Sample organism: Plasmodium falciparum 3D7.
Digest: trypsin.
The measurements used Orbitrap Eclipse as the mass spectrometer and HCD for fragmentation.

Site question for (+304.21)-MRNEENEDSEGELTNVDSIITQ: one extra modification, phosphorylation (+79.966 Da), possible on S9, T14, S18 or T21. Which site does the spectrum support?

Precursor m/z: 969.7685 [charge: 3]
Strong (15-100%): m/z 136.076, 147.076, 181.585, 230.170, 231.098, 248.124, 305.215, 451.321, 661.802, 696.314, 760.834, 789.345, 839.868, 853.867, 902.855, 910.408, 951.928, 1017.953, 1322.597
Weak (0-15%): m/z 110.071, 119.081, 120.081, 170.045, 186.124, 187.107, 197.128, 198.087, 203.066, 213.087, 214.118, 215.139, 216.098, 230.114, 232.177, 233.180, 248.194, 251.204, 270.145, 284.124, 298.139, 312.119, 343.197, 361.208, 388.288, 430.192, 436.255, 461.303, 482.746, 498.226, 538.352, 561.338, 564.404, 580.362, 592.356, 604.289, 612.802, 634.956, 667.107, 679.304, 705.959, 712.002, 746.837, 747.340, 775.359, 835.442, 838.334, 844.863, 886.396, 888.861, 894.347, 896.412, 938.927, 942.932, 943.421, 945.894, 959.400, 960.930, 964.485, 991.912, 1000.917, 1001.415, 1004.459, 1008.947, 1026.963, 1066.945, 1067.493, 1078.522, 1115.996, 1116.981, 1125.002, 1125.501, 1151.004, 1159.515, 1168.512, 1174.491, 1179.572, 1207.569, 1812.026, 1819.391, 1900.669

b11^2+ at 838.334, b12^2+ at 902.855 and b13^2+ at 959.400 can be explained by S9 but not by T14. S9 fits b12^2+ at 902.855, b13^2+ at 959.400 and b15^2+ at 1066.945; the alternative, S18, fails to. Checked against y2 at 248.124, b12^2+ at 902.855 and b13^2+ at 959.400: S9 fits, no fit for T21. It sits on S9: (+304.21)-MRNEENEDS(+79.97)EGELTNVDSIITQ.

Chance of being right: 99%
Ion assignments: b12-H3PO4^2+ (853.867), y2 (248.124), y1 (147.076), b12^2+ (902.855), b15-H3PO4^2+ (1017.953), b10-H3PO4^2+ (760.834), b8^2+ (661.802), b11-H3PO4^2+ (789.345), b13-H3PO4^2+ (910.408), cleaved tag (305.215), y2-NH3 (231.098), b9-H3PO4^2+ (696.314), b8 (1322.597), b17-H3PO4^2+ isotope (1125.501), int. NV-CO (186.124), y2-H2O (230.114), b7^2+ (604.289), int. TN (216.098), b5 (964.485), b14-NH3^2+ (1001.415), b14-H3PO4^2+ (960.930), int. NV (214.118), b17-H3PO4^2+ (1125.002), b13^2+ (959.400), b15^2+ (1066.945), b16-H3PO4^2+ (1067.493), b18-H3PO4^2+ (1168.512), y3-H2O (343.197), b7 (1207.569), int. LT (215.139), int. TNVD (430.192), y3 (361.208), b2 (592.356), b11^2+ (838.334), int. DS (203.066), a7 (1179.572), b4 (835.442), int. LT-H2O (197.128), b14-H2O^2+ (1000.917), b6 (1078.522), b5^2+ (482.746), b1 (436.255), int. TN-H2O (198.087), b12-NH3^2+ (894.347)